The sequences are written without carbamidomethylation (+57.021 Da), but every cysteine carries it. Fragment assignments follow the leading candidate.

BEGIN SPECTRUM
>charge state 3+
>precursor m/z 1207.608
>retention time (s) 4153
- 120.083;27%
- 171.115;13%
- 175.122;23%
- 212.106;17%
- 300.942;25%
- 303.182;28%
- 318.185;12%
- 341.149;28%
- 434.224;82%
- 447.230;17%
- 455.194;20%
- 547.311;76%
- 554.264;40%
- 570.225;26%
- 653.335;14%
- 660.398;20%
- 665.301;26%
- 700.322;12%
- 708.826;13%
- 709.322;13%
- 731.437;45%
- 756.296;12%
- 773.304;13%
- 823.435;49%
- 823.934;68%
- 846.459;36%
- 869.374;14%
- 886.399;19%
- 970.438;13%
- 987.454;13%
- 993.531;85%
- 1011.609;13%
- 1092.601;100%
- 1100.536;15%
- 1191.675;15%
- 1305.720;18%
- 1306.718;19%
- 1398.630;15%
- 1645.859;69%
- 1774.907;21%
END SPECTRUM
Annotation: 120.083 -> imm(F) | 171.115 -> internal GI | 175.122 -> y1 | 212.106 -> internal PN | 303.182 -> y2 | 318.185 -> internal IFG | 341.149 -> internal EPN | 434.224 -> y3 | 447.230 -> internal FGIE | 455.194 -> internal PNEN | 547.311 -> y4 | 554.264 -> internal PNENV | 570.225 -> b6-NH3 | 653.335 -> internal PNENVV | 660.398 -> y5 | 731.437 -> y6 | 756.296 -> b8-NH3 | 823.435 -> y14^2 | 823.934 -> y14^2 M+1 | 846.459 -> y7 | 869.374 -> b9-NH3 | 886.399 -> b9 | 987.454 -> b10 | 993.531 -> y8 | 1092.601 -> y9 | 1100.536 -> b11 | 1191.675 -> y10 | 1305.720 -> y11 | 1306.718 -> y11 M+1 | 1398.630 -> b14-H2O | 1645.859 -> y14 | 1774.907 -> y15
Sequence: QDGTNAGELTLNDSIFGIEPNENVVFDAIIMQR
ID confidence: firm, 99%
Modifications: none; Calculated monoisotopic mass: 3619.7464 Da; Bonds covered: 16 of 32; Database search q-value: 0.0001; Protein's organism: Brochothrix thermosphacta; Precursor neutral mass: 3619.802 Da; Order not fixed by the main ion series: Q1-L9, N12-I18, P20-E22

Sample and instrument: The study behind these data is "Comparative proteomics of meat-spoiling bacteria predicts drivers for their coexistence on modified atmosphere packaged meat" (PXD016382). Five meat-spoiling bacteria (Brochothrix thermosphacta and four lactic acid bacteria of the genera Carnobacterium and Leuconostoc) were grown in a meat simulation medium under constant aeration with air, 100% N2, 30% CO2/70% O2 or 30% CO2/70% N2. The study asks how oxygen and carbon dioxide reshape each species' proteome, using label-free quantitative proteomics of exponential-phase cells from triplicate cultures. The peptides come from proteins digested with trypsin. MS/MS on Q Exactive HF-X, fragmentation by HCD.